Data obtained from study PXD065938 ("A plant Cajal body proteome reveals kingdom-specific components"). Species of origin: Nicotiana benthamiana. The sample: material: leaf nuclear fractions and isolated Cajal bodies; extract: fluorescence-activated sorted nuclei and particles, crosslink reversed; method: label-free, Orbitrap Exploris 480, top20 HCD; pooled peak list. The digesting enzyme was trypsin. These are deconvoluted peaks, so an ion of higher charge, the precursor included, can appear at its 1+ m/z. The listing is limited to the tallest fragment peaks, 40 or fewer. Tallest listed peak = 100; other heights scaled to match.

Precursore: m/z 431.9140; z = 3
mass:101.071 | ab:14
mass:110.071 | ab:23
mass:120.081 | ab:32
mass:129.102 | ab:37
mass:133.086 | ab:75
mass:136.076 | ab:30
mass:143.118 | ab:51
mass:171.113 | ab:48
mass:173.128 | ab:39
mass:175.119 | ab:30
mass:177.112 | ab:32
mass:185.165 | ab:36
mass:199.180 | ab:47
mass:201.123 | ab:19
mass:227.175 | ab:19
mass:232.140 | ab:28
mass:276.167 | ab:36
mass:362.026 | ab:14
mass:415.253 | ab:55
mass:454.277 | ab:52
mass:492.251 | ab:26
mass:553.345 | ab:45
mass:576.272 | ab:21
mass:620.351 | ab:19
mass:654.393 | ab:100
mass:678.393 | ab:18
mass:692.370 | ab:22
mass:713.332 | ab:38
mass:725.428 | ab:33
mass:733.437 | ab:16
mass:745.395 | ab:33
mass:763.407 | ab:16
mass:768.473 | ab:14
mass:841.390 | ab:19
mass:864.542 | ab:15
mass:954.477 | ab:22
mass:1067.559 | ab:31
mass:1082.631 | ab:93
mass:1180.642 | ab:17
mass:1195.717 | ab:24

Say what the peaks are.
ion	m/z
y1+	175.119
y2+	276.167
y5+	576.272
y6+	713.332
y7+	841.390
y8+	954.477
y9+	1067.559
y10+	1180.642
b2+	227.175
a2+	199.180
Imm-Q	101.071
Imm-H	110.071

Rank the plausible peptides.
1) LLILQHGQDTR [99%]

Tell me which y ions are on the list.
y1, y2, y5, y6, y7, y8, y9 and y10.